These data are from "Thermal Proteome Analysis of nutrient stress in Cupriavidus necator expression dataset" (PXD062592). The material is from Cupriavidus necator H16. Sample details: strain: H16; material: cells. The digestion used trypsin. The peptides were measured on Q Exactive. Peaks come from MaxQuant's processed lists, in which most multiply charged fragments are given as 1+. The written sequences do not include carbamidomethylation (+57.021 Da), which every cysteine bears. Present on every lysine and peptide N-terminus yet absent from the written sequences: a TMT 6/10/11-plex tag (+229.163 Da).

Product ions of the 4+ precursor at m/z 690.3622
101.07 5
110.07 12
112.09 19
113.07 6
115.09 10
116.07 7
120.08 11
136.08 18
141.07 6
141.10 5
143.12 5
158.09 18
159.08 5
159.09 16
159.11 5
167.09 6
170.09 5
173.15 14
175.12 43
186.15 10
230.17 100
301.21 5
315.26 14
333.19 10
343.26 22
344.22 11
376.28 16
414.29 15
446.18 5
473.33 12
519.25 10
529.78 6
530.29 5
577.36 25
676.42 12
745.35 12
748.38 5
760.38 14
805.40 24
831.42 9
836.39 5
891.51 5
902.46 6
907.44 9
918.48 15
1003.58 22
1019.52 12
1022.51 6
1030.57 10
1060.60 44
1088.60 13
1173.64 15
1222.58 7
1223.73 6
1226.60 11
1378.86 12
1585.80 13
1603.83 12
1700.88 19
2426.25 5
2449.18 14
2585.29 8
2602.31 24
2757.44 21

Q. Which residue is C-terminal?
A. Arginine, i.e. R.

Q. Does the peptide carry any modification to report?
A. Modifications to report: none.

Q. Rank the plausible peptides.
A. NWTEAARPPAFDKAPEGETGR (99%)

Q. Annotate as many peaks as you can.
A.
imm(R-NH3) 112.09
imm(F) 120.08
y1-NH3 158.09
imm(W) 159.09
y1 175.12
whole tag 230.17
y3 333.19
b1 344.22
y5 519.25
b7^2 529.78
b2 530.29
y7 745.35
b4 760.38
b5 831.42
b6 902.46
y9 1173.64
b12 1585.80
y13 1603.83
y14 1700.88
b18 2426.25

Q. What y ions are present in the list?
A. y1, y3, y5, y7, y9, y13 and y14.

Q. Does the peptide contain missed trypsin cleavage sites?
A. 1 skipped, after K13.